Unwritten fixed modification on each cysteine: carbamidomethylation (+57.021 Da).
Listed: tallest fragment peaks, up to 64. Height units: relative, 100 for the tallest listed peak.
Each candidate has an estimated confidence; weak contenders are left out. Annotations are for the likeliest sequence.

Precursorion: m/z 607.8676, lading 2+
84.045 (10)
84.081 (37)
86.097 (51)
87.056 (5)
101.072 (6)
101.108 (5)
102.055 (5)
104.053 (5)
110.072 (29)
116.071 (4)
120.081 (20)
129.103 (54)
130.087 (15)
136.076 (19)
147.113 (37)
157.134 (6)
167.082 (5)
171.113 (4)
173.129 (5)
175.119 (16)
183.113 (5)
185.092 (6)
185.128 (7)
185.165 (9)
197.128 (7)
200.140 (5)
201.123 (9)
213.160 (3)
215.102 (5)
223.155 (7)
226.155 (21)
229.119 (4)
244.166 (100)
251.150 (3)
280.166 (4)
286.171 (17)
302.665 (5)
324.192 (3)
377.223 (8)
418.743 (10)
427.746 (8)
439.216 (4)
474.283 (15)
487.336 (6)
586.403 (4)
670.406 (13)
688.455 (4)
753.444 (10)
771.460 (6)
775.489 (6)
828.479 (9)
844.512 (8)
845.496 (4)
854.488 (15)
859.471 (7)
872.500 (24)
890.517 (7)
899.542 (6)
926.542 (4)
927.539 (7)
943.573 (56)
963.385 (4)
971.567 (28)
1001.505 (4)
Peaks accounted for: 147.113 (y1), 244.166 (y2), 474.283 (b4), 286.171 (b5++), 670.406 (b6), 872.500 (b8), 971.567 (b9), 129.103 (y1-H2O), 130.087 (y1-NH3), 226.155 (y2-H2O), 753.444 (b7-H2O), 377.223 (b7-H2O++), 854.488 (b8-H2O), 427.746 (b8-H2O++), 943.573 (a9), 171.113 (int. GL), 173.129 (int. VT-CO), 183.113 (int. VT-H2O), 197.128 (int. PV), 201.123 (int. VT), 84.081 (immonium K-NH3), 86.097 (immonium L/I), 101.108 (immonium K), 120.081 (immonium F)
Best hit: RFGLPVTTVPK (99%)
Modified residues: none | Molecular formula: C57H95N15O14 | Calculated mass: 1213.7183 Da | Precursor error: +1.9 ppm | Explained intensity: 67% | Backbone bonds with an ion: 6 of 10 | Protein match: SAP (EmuJ_000294500, A0A068XT16) | Protein positions: 159-169 | Observed mass: 1213.721 Da | Residues whose order the peaks leave open: R1-L4

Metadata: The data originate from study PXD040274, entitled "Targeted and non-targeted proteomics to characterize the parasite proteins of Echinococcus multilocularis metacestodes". The sample derives from Echinococcus multilocularis. Proteins were subjected to digestion with trypsin. Fragmentation was carried out by HCD.